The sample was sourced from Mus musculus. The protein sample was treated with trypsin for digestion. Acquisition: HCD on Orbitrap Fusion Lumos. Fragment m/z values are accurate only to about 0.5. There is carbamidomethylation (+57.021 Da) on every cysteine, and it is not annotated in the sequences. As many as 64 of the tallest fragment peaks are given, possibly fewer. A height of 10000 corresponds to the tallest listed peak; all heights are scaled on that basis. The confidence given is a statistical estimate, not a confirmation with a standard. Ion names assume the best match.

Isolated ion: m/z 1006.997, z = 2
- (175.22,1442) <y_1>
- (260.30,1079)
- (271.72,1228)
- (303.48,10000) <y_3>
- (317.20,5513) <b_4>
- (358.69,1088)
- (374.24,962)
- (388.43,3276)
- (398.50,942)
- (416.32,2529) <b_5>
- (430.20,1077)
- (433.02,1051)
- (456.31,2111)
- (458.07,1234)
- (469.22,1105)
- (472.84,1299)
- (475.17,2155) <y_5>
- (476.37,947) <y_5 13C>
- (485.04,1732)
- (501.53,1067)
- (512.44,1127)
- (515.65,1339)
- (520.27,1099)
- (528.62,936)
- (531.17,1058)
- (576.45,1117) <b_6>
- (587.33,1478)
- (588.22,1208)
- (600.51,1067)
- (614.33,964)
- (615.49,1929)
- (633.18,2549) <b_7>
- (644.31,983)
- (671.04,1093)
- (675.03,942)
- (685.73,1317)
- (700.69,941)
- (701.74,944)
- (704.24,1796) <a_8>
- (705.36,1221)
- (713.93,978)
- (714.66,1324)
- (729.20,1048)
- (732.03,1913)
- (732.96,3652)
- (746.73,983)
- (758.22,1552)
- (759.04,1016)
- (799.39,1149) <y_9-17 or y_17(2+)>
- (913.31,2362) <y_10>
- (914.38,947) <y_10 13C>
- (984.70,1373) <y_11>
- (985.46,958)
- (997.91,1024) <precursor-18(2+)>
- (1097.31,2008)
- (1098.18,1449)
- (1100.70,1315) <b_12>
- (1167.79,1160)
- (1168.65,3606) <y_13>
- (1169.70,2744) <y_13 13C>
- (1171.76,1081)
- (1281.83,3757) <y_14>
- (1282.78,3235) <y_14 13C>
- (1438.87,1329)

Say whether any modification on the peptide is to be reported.
No, none.

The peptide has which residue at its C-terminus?
That is arginine (R).

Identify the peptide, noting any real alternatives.
1. GSGDVCGVLALAPGANVGDGAR (confident)

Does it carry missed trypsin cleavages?
It has none.

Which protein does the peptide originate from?
Probable N-acetyltransferase 14 (Nat14, Q8BVG8), residues 103 to 124.

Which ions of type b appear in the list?
b4, b5, b6, b7 and b12.

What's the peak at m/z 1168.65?
At m/z 1168.65: y_13, corresponding to the last 13 residues (ALAPGANVGDGAR), charge 1+.